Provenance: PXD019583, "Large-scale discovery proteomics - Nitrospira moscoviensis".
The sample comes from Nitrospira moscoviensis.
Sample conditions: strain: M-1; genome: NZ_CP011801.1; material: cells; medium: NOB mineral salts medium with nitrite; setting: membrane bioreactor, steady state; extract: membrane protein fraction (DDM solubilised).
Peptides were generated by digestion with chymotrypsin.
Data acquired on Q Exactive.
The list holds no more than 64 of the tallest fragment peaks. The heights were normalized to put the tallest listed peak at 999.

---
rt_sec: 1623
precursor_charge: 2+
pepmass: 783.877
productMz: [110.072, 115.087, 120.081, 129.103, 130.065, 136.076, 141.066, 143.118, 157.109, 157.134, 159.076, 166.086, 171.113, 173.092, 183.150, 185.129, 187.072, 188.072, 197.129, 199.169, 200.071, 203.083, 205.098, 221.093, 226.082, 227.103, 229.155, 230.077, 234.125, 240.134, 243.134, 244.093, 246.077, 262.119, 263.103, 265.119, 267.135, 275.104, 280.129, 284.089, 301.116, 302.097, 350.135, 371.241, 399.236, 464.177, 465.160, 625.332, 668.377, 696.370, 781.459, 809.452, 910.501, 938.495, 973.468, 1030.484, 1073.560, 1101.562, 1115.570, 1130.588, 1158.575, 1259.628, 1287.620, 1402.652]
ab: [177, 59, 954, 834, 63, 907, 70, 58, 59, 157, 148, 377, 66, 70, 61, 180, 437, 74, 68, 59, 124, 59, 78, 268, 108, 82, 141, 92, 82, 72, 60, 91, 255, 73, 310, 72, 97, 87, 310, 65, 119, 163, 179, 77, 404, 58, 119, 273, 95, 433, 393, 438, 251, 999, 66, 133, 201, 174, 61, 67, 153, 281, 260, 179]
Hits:
  RIEPEAIEYGENF: confident, 99%
Formula: C70H103N17O24
Monoisotopic mass: 1565.7362 Da
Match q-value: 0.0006
Neutral mass: 1565.739 Da
Fragment ions: imm. F (120.081) | imm. Y (136.076) | int(AI-CO) (157.134) | int(GE-CO) (159.076) | y1 (166.086) | int(AI) (185.129) | int(GE) (187.072) | int(YG) (221.093) | int(EN-H2O) (226.082) | int(EP) (227.103) | int(IE) (243.134) | int(EN) (244.093) | y2-H2O (262.119) | y2-NH3 (263.103) | y2 (280.129) | int(GEN) (301.116) | int(EYG) (350.135) | a3 (371.241) | b3 (399.236) | int(YGEN) (464.177) | b5 (625.332) | a6 (668.377) | b6 (696.370) | a7 (781.459) | b7 (809.452) | a8 (910.501) | b8 (938.495) | a9 (1073.560) | b9 (1101.562) | a10 (1130.588) | b10 (1158.575) | a11 (1259.628) | b11 (1287.620)